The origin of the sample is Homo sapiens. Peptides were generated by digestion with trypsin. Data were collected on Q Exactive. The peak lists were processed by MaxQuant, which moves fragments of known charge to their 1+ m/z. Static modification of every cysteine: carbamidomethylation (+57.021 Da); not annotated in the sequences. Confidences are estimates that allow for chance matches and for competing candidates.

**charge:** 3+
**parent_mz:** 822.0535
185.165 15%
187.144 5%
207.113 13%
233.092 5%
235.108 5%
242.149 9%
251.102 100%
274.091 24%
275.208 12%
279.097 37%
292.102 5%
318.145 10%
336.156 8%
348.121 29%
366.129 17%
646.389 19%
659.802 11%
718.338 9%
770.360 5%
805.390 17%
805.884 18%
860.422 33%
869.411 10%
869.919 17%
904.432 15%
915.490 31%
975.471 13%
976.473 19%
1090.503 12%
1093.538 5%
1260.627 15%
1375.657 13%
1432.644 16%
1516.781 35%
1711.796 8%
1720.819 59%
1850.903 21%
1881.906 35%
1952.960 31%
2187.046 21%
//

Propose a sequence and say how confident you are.
DYSFTIQAYDCGKGPDGTNVKK [99%]

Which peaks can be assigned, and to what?
int(SF-CO) (207.113) | int(SF) (235.108) | int(IQ) (242.149) | a(2) (251.102) | y(2) (275.208) | b(2) (279.097) | int(SFT-H2O) (318.145) | int(SFT) (336.156) | b(3)-H2O (348.121) | b(3) (366.129) | y(6) (646.389) | y(15)++ (805.390) | y(16)-H2O++ (860.422) | y(16)++ (869.411) | y(16)++ 13C (869.919) | y(9) (915.490) | y(18)++ (976.473) | y(20)++ (1093.538) | y(12) (1260.627) | y(13) (1375.657) | y(16)-NH3 (1720.819) | y(17) (1850.903)

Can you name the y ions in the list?
y2, y6, y9, y12, y13, y15, y16, y17, y18 and y20.

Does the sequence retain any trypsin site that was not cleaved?
No cut occurred after K13 and K21, so the count is 2.